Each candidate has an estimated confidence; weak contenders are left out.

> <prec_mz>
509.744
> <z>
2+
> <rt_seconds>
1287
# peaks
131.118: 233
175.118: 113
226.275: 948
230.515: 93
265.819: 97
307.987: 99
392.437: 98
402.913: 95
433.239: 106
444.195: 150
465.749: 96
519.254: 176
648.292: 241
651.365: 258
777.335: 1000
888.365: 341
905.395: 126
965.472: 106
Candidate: LQEETNER (very strong)
PTMs: none; Chemical formula: C40H67N13O18; Cleavages seen: 5 of 7; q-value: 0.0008; Protein match: Uncharacterized protein (CHLRE_16g677000v5, A0A2K3CVB0); Position in protein: 554-561; Measured neutral mass: 1017.473 Da; Stretches of unproven order: T5-E7
Peak labels: y(1) = 175.118, y(4) = 519.254, y(5) = 648.292, y(6) = 777.335, y(7) = 905.395, y(7)-17 = 888.365, y(7)-18^2 = 444.195

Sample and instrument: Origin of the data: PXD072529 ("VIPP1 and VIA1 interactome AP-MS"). Species in the dataset: Synechocystis sp. PCC 6803 and Chlamydomonas reinhardtii. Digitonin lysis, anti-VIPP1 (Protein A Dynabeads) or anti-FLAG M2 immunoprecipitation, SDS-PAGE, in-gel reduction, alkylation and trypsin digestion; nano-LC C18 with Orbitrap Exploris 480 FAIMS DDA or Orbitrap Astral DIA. Sample details: extract: co-immunoprecipitation eluate, in-gel trypsin digest. Proteolysis was carried out with trypsin. Frag. method: HCD.